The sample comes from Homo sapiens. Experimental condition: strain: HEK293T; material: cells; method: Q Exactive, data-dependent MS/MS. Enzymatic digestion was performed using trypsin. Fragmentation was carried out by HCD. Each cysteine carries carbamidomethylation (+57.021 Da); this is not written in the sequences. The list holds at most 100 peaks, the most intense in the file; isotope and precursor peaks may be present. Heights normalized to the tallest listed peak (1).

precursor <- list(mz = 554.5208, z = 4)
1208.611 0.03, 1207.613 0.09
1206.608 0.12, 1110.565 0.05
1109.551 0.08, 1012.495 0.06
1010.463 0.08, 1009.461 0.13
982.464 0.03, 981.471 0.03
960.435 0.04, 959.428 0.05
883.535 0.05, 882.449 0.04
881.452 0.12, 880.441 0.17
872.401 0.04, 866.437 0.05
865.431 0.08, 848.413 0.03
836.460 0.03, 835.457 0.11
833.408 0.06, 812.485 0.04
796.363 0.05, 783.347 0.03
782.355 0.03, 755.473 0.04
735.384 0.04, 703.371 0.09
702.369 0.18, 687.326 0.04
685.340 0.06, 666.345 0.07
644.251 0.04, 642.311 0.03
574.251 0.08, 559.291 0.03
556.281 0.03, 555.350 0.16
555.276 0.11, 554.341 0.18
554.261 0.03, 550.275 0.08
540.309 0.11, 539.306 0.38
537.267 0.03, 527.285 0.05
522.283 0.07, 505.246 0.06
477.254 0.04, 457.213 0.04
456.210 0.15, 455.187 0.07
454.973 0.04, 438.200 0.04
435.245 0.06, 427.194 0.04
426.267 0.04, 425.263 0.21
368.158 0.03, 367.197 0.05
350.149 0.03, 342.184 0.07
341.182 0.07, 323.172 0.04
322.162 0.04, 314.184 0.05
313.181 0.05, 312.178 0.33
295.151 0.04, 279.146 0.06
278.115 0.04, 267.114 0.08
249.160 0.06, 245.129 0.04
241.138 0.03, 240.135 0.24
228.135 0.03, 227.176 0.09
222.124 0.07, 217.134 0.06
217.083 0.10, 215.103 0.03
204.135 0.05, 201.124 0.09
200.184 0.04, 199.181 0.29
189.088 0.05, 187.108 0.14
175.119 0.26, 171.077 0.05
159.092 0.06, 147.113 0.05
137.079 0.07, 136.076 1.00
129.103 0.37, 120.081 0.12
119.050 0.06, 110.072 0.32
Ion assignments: imm H = 110.072, imm F = 120.081, imm Y = 136.076, imm Y isotope = 137.079, int ST-18 = 171.077, y1 = 175.119, int VS = 187.108, int ST = 189.088, int DV = 215.103, int TD = 217.083, int PF-28 = 217.134, b2-18 = 222.124, int NI = 228.135, b2 = 240.135, b2 isotope = 241.138, int PF = 245.129, int YN = 278.115, y2-17 = 295.151, y2 = 312.178, y2 isotope = 313.181, b3-18 = 323.172, b3 = 341.182, int PPF = 342.184, int TEH-18 = 350.149, int TEH = 368.158, y3 = 425.263, y3 isotope = 426.267, b4-18 = 438.200, int STEH = 455.187, b4 = 456.210, b4 isotope = 457.213, int PPFY = 505.246, y4-17 = 522.283, b5-18 = 537.267, y4 = 539.306, y4 isotope = 540.309, int YYNI = 554.261, b6 = 642.311, y5-17 = 685.340, y5 = 702.369, y5 isotope = 703.371, int PPFYYN = 782.355, y6-17 = 848.413, y6 = 865.431, y6 isotope = 866.437, b8 = 872.401, y14^2+ = 880.441, a9 = 981.471, b9 = 1009.461, b9 isotope = 1010.463, y7 = 1012.495, y8 = 1109.551, y9 = 1206.608, y9 isotope = 1207.613, y9 2nd isotope = 1208.611
Proposed sequence: (-17.03)-QKTDVSTEHPPFYYNIHR, 99%
Mass error: +2.1 ppm | Taxon: Homo sapiens | Residues the ladder does not order: Q1-K2, V5-S6, T7-E8